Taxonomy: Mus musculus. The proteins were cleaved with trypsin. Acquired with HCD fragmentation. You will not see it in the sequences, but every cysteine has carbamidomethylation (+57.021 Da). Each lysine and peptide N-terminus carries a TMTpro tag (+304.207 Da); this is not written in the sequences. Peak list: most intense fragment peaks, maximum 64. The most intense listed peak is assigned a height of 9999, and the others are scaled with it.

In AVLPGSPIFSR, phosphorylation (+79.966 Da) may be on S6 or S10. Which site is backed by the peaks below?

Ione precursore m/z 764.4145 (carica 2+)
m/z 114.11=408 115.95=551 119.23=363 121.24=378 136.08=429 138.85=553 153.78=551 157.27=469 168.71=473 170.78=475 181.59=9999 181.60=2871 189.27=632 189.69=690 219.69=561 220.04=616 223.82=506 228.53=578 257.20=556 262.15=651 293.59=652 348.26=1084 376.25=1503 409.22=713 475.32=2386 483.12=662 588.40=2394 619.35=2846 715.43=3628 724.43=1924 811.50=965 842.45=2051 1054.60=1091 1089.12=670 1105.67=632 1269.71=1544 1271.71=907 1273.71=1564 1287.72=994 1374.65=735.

The fragment evidence, y2 at 262.15, y3 at 409.22 and y5 at 619.35, agrees with S6 but not with S10. Answer: S6 (AVLPGS(+79.97)PIFSR).

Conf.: 99%
Fragment ions:
262.15  y2
348.26  a1
376.25  b1
409.22  y3
475.32  b2
588.40  b3
619.35  y5
715.43  precursor-H3PO4++
811.50  b6-H3PO4
842.45  y8-H3PO4
1054.60  y10-H3PO4